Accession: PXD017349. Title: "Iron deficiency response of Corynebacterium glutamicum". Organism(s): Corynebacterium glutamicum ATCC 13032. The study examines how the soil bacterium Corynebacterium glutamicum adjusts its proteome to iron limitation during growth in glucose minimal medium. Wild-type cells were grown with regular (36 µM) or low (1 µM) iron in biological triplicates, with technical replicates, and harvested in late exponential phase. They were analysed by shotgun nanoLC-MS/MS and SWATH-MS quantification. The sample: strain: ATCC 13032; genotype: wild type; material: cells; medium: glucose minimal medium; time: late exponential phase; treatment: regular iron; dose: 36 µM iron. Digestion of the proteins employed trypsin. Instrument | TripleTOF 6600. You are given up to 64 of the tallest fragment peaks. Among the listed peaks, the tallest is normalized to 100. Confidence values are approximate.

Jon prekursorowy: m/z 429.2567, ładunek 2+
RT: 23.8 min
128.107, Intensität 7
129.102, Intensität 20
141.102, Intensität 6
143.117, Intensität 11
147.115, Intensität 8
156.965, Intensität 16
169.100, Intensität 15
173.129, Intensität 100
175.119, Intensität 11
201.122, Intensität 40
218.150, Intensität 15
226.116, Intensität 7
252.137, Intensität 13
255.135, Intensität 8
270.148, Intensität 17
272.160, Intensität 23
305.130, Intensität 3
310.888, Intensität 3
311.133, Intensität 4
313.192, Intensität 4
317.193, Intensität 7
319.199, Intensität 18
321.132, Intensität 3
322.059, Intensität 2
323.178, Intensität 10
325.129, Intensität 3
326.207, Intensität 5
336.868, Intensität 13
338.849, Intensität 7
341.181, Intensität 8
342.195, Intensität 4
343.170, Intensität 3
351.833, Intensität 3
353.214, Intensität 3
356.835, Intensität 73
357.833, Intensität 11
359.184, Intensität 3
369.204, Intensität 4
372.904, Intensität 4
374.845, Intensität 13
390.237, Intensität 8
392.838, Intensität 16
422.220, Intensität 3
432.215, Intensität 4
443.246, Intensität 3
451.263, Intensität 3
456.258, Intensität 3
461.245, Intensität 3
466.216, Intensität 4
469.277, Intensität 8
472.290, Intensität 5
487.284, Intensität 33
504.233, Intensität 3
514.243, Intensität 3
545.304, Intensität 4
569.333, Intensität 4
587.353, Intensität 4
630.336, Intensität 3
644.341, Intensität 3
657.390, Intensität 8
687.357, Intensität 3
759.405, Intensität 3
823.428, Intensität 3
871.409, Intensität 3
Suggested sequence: SLAVPATAK
Estimated confidence: 0.99
Could also be: -
Modified residues: none; Error: -3.5 ppm; Bonds covered: 7 of 8; Source protein: Hypothetical membrane protein (Cgl1906, Q8NPA8); Location: 110-118; Protein's organism: Corynebacterium glutamicum
Annotated peaks: 147.115 [y1], 218.150 [y2], 319.199 [y3], 390.237 [y4], 487.284 [y5], 657.390 [y7], 201.122 [b2], 272.160 [b3], 129.102 [y1-18], 469.277 [y5-18], 569.333 [y6-17], 353.214 [b4-18], 173.129 [a2], 341.181 [int(PATA)]